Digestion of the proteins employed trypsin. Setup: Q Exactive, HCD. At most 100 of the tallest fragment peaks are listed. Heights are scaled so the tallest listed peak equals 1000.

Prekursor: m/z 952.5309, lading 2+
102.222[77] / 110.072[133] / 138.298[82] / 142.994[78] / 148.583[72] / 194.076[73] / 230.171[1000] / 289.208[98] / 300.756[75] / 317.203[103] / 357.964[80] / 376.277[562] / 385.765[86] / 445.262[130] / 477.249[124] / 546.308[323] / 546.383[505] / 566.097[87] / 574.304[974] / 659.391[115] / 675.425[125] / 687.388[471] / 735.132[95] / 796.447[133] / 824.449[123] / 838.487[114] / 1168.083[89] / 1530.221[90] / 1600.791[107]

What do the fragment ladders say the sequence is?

The precursor, m/z 952.5309 with charge state 2+, has neutral mass 1903.047 Da.

The y ladder begins at 19.018 (water plus a proton) and is read from the C-terminus:
y1 376.277: +357.259 = K(+229.16)
y3 546.383: +170.106 = tentatively A + V, or G + L/I, order unknown
y4 675.425: +129.042 = E
y5 838.487: +163.062 = Y
Step from the last y ion to MH+: 1065.57 = a gap of unknown composition

With a proton (1.007) as the starting point, the b ladder from the N-terminus reads:
b1 317.203: +316.196 = S with the terminal +229.16
b2 445.262: +128.059 = Q
b3 574.304: +129.042 = E
b4 687.388: +113.084 = L/I
b5 824.449: +137.061 = H

Across the two ladders, b 824.449 to the complement of y 838.487: 242.13 = tentatively E + L/I, order unknown

Combined: [+229.1629]-SQELH[242.13 Da]YE[170.106 Da]K[+229.1629]. These steps give only the mass of each gap. Read L as L or I.

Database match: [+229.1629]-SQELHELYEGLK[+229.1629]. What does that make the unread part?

EL weighs 242.127, for the gap of 242.13.
GL weighs 170.106, for the gap of 170.106.
Whole peptide: calculated 1903.046 Da, measured 1903.047.

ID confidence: 0.99
Peak annotations: immonium H at 110.072, tag ion at 230.171, a1+ at 289.208, b1+ at 317.203, y1+ at 376.277, b2+ at 445.262, b6++ at 477.249, a3+ at 546.308, y3+ at 546.383, b3+ at 574.304, a4+ at 659.391, y4+ at 675.425, b4+ at 687.388, a5+ at 796.447, b5+ at 824.449, y5+ at 838.487